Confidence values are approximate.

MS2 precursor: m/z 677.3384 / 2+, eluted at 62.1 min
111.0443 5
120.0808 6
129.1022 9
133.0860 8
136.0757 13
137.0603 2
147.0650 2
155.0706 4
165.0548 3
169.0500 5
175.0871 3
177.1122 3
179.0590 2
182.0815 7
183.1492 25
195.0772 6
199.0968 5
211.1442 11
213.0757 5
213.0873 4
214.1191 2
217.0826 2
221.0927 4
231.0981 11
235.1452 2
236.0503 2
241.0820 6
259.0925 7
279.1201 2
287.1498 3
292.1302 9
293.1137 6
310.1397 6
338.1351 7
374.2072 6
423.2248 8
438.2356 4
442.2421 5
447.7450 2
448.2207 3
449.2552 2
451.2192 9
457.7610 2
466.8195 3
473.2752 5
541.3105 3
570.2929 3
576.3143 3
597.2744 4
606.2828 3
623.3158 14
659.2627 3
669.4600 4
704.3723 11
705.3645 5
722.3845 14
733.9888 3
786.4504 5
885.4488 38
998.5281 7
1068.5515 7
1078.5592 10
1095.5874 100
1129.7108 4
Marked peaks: 182.08: y1, 310.14: y2, 438.24: y3, 623.32: y5, 722.38: y6, 885.45: y7, 998.53: y8, 1095.59: y9, 259.09: b2, 292.13: y2-H2O, 293.11: y2-NH3, 705.36: y6-NH3, 1078.56: y9-NH3, 241.08: b2-H2O, 338.14: b3-H2O, 451.22: b4-H2O, 231.10: a2, 183.15: int. PL-CO, 211.14: int. PL, 214.12: int. VN, 374.21: int. PLY, 442.24: int. NAKQ, 448.22: int. YVNA, 473.28: int. PLYV, 136.08: Imm-Y
Call: EEPLYVNAKQY (confidence 99%)
Modifications: none
Elemental formula: C62H92N14O20
Monoisotopic mass: 1352.6612 Da
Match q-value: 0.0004
Species: Homo sapiens
Neutral mass: 1352.662 Da
Residues the ladder does not order: N7-A8

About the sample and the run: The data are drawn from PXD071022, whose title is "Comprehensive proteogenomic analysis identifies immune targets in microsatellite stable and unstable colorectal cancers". Taxonomy: Homo sapiens. Recorded for this sample: material: primary tumor tissue (colon); clinical group: colorectal signet ring cell carcinoma; extract: HLA class I peptides (W6/32 immunoprecipitation). Data were acquired on peptides that had not been treated with a protease. Data were collected on Orbitrap Ascend.